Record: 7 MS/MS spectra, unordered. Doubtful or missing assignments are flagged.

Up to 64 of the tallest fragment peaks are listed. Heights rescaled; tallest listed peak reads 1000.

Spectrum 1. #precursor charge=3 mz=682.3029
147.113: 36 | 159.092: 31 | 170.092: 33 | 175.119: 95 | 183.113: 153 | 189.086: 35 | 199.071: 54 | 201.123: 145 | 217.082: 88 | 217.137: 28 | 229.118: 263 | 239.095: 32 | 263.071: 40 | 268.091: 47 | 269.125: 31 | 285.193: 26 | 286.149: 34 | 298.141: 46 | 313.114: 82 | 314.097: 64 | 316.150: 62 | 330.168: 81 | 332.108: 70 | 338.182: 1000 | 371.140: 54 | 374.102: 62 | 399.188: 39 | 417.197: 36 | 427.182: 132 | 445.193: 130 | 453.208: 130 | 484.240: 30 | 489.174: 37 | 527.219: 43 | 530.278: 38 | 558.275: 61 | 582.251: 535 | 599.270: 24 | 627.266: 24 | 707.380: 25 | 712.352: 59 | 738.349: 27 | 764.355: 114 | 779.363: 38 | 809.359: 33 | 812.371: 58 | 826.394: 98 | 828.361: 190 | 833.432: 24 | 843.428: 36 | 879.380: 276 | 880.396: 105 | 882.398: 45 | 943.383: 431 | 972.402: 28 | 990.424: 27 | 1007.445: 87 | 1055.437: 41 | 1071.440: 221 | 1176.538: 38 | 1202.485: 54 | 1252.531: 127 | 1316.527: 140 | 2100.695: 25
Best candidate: LDSELK(+43.01)NMQDM(+15.99)VEDYR
Match confidence: probable, 90%
Elemental formula: C83H133N23O33S2; Monoisotopic mass: 2043.8878 Da; Order not fixed by the main ion series: L1-D2, M11-V12
Assignments:
147.113: 36 ? | 159.092: 31 ? | 170.092: 33 ? | 175.119: 95 y1 | 183.113: 153 ? | 189.086: 35 internal SE-CO | 199.071: 54 internal SE-H2O | 201.123: 145 a2 | 217.082: 88 internal SE | 217.137: 28 ? | 229.118: 263 b2 | 239.095: 32 ? | 263.071: 40 internal DM(+15.99) | 268.091: 47 ? | 269.125: 31 ? | 285.193: 26 internal LK(+43.01) | 286.149: 34 internal K(+43.01)N | 298.141: 46 b3-H2O | 313.114: 82 ? | 314.097: 64 internal DSE-H2O | 316.150: 62 b3 | 330.168: 81 internal SEL | 332.108: 70 internal DSE | 338.182: 1000 y2 | 371.140: 54 ? | 374.102: 62 ? | 399.188: 39 ? | 417.197: 36 a4 | 427.182: 132 b4-H2O | 445.193: 130 b4 | 453.208: 130 y3 | 484.240: 30 ? | 489.174: 37 internal NMQD | 527.219: 43 y8-H2O++ | 530.278: 38 a5 | 558.275: 61 b5 | 582.251: 535 y4 | 599.270: 24 ? | 627.266: 24 ? | 707.380: 25 ? | 712.352: 59 b6-NH3 | 738.349: 27 ? | 764.355: 114 y6-CH4SO | 779.363: 38 ? | 809.359: 33 ? | 812.371: 58 ? | 826.394: 98 b7-NH3 | 828.361: 190 y6 | 833.432: 24 ? | 843.428: 36 b7 | 879.380: 276 y7-CH4SO | 880.396: 105 y7-CH4SO isotope | 882.398: 45 ? | 943.383: 431 y7 | 972.402: 28 ? | 990.424: 27 ? | 1007.445: 87 y8-CH4SO | 1055.437: 41 ? | 1071.440: 221 y8 | 1176.538: 38 ? | 1202.485: 54 y9 | 1252.531: 127 y10-CH4SO | 1316.527: 140 y10 | 2100.695: 25 ?

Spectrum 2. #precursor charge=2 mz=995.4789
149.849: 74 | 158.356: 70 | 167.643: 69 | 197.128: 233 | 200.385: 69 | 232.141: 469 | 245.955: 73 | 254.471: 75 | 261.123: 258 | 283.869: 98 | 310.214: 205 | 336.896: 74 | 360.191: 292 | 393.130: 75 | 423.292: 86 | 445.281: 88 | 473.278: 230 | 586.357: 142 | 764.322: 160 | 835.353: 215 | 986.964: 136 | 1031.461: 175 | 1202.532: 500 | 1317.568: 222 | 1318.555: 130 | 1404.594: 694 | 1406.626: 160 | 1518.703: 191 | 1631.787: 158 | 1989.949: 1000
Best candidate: YPVLLSN(+0.98)GNPVASGSEGN(+0.98)GR
Match confidence: confident, 99%
Elemental formula: C84H132N24O32; Monoisotopic mass: 1988.9439 Da; Order not fixed by the main ion series: Y1-P2, G8-N9, P10-V11, S13-N18, G19-R20
Assignments:
149.849: 74 ? | 158.356: 70 ? | 167.643: 69 ? | 197.128: 233 internal PV | 200.385: 69 ? | 232.141: 469 y2 | 245.955: 73 ? | 254.471: 75 ? | 261.123: 258 b2 | 283.869: 98 ? | 310.214: 205 internal PVL | 336.896: 74 ? | 360.191: 292 b3 | 393.130: 75 ? | 423.292: 86 internal PVLL | 445.281: 88 a4 | 473.278: 230 b4 | 586.357: 142 b5 | 764.322: 160 y8 | 835.353: 215 y9 | 986.964: 136 p-NH3++ | 1031.461: 175 y11 | 1202.532: 500 y13 | 1317.568: 222 y14 | 1318.555: 130 y14 isotope | 1404.594: 694 y15 | 1406.626: 160 ? | 1518.703: 191 ? | 1631.787: 158 ? | 1989.949: 1000 p

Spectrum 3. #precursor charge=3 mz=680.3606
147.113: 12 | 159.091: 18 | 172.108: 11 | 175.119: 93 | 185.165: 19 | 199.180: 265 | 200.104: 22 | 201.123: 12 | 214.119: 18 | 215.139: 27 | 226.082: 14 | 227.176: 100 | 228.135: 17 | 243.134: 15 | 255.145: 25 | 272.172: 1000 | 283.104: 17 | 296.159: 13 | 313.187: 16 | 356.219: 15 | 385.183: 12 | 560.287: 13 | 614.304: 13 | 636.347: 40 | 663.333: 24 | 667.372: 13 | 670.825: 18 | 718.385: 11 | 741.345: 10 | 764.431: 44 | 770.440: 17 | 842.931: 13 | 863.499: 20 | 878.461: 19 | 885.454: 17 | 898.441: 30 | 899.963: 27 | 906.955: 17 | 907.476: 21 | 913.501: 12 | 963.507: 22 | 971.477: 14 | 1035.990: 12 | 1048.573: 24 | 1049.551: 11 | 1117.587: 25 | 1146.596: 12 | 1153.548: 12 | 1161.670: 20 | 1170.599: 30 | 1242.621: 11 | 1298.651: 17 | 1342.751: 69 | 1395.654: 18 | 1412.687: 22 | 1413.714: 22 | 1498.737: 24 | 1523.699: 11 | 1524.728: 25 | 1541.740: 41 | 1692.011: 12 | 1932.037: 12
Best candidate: LLENGANSSFVHK(+43.01)LVDPR
Match confidence: unlikely, 35%
Assignments:
147.113: 12 ? | 159.091: 18 ? | 172.108: 11 ? | 175.119: 93 y1 | 185.165: 19 ? | 199.180: 265 a2 | 200.104: 22 ? | 201.123: 12 ? | 214.119: 18 ? | 215.139: 27 internal LE-CO | 226.082: 14 ? | 227.176: 100 b2 | 228.135: 17 ? | 243.134: 15 internal LE | 255.145: 25 y2-NH3 | 272.172: 1000 y2 | 283.104: 17 ? | 296.159: 13 ? | 313.187: 16 ? | 356.219: 15 b3 | 385.183: 12 ? | 560.287: 13 ? | 614.304: 13 ? | 636.347: 40 ? | 663.333: 24 ? | 667.372: 13 ? | 670.825: 18 ? | 718.385: 11 ? | 741.345: 10 ? | 764.431: 44 ? | 770.440: 17 ? | 842.931: 13 ? | 863.499: 20 ? | 878.461: 19 ? | 885.454: 17 ? | 898.441: 30 y16-NH3++ | 899.963: 27 ? | 906.955: 17 y16++ | 907.476: 21 ? | 913.501: 12 ? | 963.507: 22 ? | 971.477: 14 ? | 1035.990: 12 ? | 1048.573: 24 ? | 1049.551: 11 ? | 1117.587: 25 ? | 1146.596: 12 ? | 1153.548: 12 ? | 1161.670: 20 ? | 1170.599: 30 ? | 1242.621: 11 ? | 1298.651: 17 ? | 1342.751: 69 ? | 1395.654: 18 ? | 1412.687: 22 ? | 1413.714: 22 ? | 1498.737: 24 ? | 1523.699: 11 ? | 1524.728: 25 ? | 1541.740: 41 ? | 1692.011: 12 ? | 1932.037: 12 ?

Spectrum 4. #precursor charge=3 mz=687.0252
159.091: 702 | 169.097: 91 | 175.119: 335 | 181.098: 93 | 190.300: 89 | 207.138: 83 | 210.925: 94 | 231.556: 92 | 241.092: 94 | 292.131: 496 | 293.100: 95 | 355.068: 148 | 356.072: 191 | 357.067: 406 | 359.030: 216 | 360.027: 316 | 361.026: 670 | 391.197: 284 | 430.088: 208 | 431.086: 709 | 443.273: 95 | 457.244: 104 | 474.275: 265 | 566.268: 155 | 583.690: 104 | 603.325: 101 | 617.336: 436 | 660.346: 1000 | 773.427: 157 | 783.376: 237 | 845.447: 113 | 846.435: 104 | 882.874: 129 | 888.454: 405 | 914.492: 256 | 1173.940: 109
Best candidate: YQVLPIAEWADLGEGAK(+43.01)R
Match confidence: probable, 90%
Elemental formula: C93H143N25O28; Monoisotopic mass: 2058.0534 Da; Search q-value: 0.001; Order not fixed by the main ion series: Y1-Q2, L4-E8, W9-A10, G15-K17
Assignments:
159.091: 702 immonium W | 169.097: 91 ? | 175.119: 335 y1 | 181.098: 93 ? | 190.300: 89 ? | 207.138: 83 ? | 210.925: 94 ? | 231.556: 92 ? | 241.092: 94 ? | 292.131: 496 b2 | 293.100: 95 ? | 355.068: 148 ? | 356.072: 191 ? | 357.067: 406 ? | 359.030: 216 ? | 360.027: 316 ? | 361.026: 670 ? | 391.197: 284 b3 | 430.088: 208 ? | 431.086: 709 ? | 443.273: 95 ? | 457.244: 104 y4-NH3 | 474.275: 265 y4 | 566.268: 155 ? | 583.690: 104 ? | 603.325: 101 y5 | 617.336: 436 ? | 660.346: 1000 y6 | 773.427: 157 y7 | 783.376: 237 ? | 845.447: 113 ? | 846.435: 104 ? | 882.874: 129 ? | 888.454: 405 y8 | 914.492: 256 b8 | 1173.940: 109 ?

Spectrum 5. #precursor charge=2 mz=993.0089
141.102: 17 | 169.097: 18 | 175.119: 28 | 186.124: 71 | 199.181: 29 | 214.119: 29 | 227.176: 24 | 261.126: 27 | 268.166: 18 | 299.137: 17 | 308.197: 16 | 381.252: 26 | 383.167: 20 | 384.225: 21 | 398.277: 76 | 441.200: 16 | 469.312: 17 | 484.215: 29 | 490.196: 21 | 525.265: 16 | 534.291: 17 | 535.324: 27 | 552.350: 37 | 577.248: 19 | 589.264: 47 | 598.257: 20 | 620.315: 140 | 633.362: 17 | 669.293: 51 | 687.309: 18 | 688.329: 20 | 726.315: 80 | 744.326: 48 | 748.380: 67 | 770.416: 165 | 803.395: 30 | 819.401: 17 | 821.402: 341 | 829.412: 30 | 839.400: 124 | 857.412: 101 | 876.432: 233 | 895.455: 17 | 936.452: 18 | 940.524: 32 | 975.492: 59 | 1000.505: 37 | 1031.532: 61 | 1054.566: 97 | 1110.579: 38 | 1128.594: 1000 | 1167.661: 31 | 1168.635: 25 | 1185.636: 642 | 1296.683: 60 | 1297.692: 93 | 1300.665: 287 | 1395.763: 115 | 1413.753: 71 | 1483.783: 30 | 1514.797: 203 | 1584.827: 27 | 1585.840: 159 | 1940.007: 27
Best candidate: M(+15.99)LDNVVEINGLPLEQQR via the M+1 peak
Match confidence: probable, 90%
Elemental formula: C84H142N24O29S; Monoisotopic mass: 1983.0095 Da; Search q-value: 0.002; Order not fixed by the main ion series: M1-L2, D3-N4, G10-L11, P12-Q16
Assignments:
141.102: 17 ? | 169.097: 18 ? | 175.119: 28 y1 | 186.124: 71 ? | 199.181: 29 ? | 214.119: 29 ? | 227.176: 24 ? | 261.126: 27 b2 | 268.166: 18 ? | 299.137: 17 ? | 308.197: 16 ? | 381.252: 26 ? | 383.167: 20 ? | 384.225: 21 ? | 398.277: 76 ? | 441.200: 16 ? | 469.312: 17 ? | 484.215: 29 ? | 490.196: 21 b4 | 525.265: 16 b5-CH4SO | 534.291: 17 ? | 535.324: 27 ? | 552.350: 37 ? | 577.248: 19 ? | 589.264: 47 b5 | 598.257: 20 ? | 620.315: 140 ? | 633.362: 17 ? | 669.293: 51 ? | 687.309: 18 ? | 688.329: 20 b6 | 726.315: 80 ? | 744.326: 48 ? | 748.380: 67 ? | 770.416: 165 y6 | 803.395: 30 ? | 819.401: 17 ? | 821.402: 341 ? | 829.412: 30 ? | 839.400: 124 ? | 857.412: 101 ? | 876.432: 233 ? | 895.455: 17 ? | 936.452: 18 ? | 940.524: 32 y8 | 975.492: 59 ? | 1000.505: 37 ? | 1031.532: 61 ? | 1054.566: 97 y9 | 1110.579: 38 ? | 1128.594: 1000 ? | 1167.661: 31 y10 | 1168.635: 25 ? | 1185.636: 642 ? | 1296.683: 60 y11 | 1297.692: 93 y11 isotope | 1300.665: 287 ? | 1395.763: 115 y12 | 1413.753: 71 ? | 1483.783: 30 ? | 1514.797: 203 ? | 1584.827: 27 ? | 1585.840: 159 ? | 1940.007: 27 ?
Likely also present: SGGAGATGGAGIPPIPEVDFSK, charge 2, m/z 993.00; its peaks: b10 687.309, b11 744.326, y7 821.402, b12 857.412, y9 1031.532, y10 1128.594, y15 1483.783, y16 1584.827

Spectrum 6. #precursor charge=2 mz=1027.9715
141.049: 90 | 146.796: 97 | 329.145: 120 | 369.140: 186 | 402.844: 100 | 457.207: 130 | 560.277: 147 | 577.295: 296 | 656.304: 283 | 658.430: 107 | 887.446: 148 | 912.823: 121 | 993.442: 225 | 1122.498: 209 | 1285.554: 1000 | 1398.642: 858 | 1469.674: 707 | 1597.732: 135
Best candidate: GAQEAQALYEETADSVESR via the M+1 peak
Match confidence: probable, 90%
Elemental formula: C84H132N24O36; Monoisotopic mass: 2052.9236 Da; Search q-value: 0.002; Order not fixed by the main ion series: G1-A5, E11-D14, S15-R19
Assignments:
141.049: 90 ? | 146.796: 97 ? | 329.145: 120 internal AQE | 369.140: 186 b4-NH3 | 402.844: 100 ? | 457.207: 130 b5 | 560.277: 147 y5-NH3 | 577.295: 296 y5 | 656.304: 283 b7 | 658.430: 107 ? | 887.446: 148 ? | 912.823: 121 ? | 993.442: 225 y9 | 1122.498: 209 y10 | 1285.554: 1000 y11 | 1398.642: 858 y12 | 1469.674: 707 y13 | 1597.732: 135 y14

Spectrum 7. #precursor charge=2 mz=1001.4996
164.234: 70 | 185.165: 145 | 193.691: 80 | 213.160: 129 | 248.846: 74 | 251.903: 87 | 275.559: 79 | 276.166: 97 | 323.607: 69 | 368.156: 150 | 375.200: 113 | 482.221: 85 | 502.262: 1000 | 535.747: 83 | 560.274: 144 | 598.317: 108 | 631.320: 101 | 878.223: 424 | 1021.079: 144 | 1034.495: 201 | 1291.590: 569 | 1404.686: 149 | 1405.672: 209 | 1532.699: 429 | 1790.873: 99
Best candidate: VLEQQIEQEQFQPETR
Match confidence: probable, 90%
Elemental formula: C86H136N24O31; Monoisotopic mass: 2000.9803 Da; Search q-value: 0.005; Specificity: one end was not made by the enzyme; Order not fixed by the main ion series: V1-L2, E3-Q5, E7-Q8, E9-Q12, P13-E14, T15-R16
Assignments:
164.234: 70 ? | 185.165: 145 a2 | 193.691: 80 ? | 213.160: 129 b2 | 248.846: 74 ? | 251.903: 87 ? | 275.559: 79 ? | 276.166: 97 y2 | 323.607: 69 ? | 368.156: 150 ? | 375.200: 113 ? | 482.221: 85 ? | 502.262: 1000 y4 | 535.747: 83 ? | 560.274: 144 ? | 598.317: 108 b5 | 631.320: 101 ? | 878.223: 424 ? | 1021.079: 144 ? | 1034.495: 201 y8 | 1291.590: 569 y10 | 1404.686: 149 y11 | 1405.672: 209 y11 isotope | 1532.699: 429 ? | 1790.873: 99 ?

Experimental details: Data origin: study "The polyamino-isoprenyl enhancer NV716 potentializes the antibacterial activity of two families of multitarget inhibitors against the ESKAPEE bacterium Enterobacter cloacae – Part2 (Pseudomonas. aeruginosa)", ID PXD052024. Sampled organism(s): Pseudomonas aeruginosa BWHPSA046. Lysate (1 mg/mL) incubated with CyC32yne 200 µM or DMSO overnight; click reaction with desthiobiotin-PEG3-azide; acetone precipitation; streptavidin enrichment; in-gel trypsin digestion; nanoLC-MS/MS on Q Exactive Plus (HCD). Peptides were produced with trypsin as the protease. MS used: Q Exactive Plus. Peaks come from MaxQuant's processed lists, in which most multiply charged fragments are given as 1+.